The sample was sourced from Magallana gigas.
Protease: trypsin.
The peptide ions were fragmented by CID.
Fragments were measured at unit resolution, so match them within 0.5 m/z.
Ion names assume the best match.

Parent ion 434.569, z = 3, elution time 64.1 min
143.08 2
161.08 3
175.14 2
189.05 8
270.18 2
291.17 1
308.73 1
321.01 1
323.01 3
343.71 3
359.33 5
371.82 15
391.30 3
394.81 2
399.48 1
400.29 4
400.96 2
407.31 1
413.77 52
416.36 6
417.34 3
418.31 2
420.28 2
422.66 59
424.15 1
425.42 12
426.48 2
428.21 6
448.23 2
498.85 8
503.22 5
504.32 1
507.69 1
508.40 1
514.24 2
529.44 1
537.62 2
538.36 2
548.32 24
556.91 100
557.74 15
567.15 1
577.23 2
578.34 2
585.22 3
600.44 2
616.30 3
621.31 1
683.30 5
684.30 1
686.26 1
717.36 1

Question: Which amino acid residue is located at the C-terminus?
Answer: Lysine, i.e. K.

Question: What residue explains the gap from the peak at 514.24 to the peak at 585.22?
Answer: The gap is 70.98, which matches alanine (A), residue mass 71.04.

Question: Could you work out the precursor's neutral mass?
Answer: 1300.685 Da, calculated as (m/z − 1.00728) × 3.

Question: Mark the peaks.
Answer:
503.22	y_4
616.30	y_5 +L
359.33	y_6^2+ +T
556.91	y_10^2+
189.05	b_2 +ST
514.24	b_5 +VPE
585.22	b_6 +A
343.71	b_7^2+ +T
400.29	b_8^2+ +L
498.85	y_9-H2O^2+
548.32	y_10-H2O^2+
391.30	b_8-H2O^2+
161.08	a_2
504.32	y_4 isotope

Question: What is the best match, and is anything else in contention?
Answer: STVPEATLDIQK (confident, 99%)

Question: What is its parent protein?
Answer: pyruvate dehydrogenase (acetyl-transferring) (CGI_10004181, K1QI11), residues 28 to 39 (other genes whose proteins hold it: 3).

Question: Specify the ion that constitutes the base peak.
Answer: The identity of the m/z 556.91 peak is y_10^2+: the last 10 residues (VPEATLDIQK), charge 2+.

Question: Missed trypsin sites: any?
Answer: The peptide contains none.